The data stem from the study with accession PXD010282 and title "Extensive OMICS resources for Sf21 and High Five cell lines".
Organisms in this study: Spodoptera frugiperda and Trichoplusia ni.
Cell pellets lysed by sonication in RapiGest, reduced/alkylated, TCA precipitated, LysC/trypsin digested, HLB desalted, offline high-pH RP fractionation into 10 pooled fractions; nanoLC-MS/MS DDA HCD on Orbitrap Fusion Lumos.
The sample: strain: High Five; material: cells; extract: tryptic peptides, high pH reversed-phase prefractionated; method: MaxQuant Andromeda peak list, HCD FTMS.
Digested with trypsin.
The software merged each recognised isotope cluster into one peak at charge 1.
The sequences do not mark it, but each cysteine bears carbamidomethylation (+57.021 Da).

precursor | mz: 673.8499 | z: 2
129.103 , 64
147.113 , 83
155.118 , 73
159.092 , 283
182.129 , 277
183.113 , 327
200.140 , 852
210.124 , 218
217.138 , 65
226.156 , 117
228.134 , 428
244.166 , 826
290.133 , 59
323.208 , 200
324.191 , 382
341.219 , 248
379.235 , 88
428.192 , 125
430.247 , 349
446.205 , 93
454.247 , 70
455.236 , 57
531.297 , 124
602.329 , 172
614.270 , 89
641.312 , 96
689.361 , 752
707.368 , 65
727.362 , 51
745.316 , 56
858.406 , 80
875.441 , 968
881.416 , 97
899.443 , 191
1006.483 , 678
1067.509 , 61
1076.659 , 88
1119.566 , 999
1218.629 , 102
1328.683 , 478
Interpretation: QVLMWSATWPK, 99%
Formula: C64H95N15O15S
Error: -0.0 ppm
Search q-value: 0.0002
Neutral mass: 1345.685 Da
What each peak is: 1119.566 is y9 | 875.441 is y7 | 200.140 is a2 | 244.166 is y2 | 689.361 is y6 | 1006.483 is y8 | 228.134 is b2 | 324.191 is b3-NH3 | 430.247 is y3 | 159.092 is imm(W) | 341.219 is b3 | 210.124 is b2-H2O | 323.208 is b3-H2O | 899.443 is b8-H2O | 602.329 is y5 | 531.297 is y4 | 226.156 is y2-H2O | 1218.629 is y10 | 641.312 is b5-NH3 | 446.205 is internal-WSAT | 147.113 is y1 | 454.247 is b4-H2O | 129.103 is y1-H2O | 455.236 is b4-NH3 | 727.362 is b6-H2O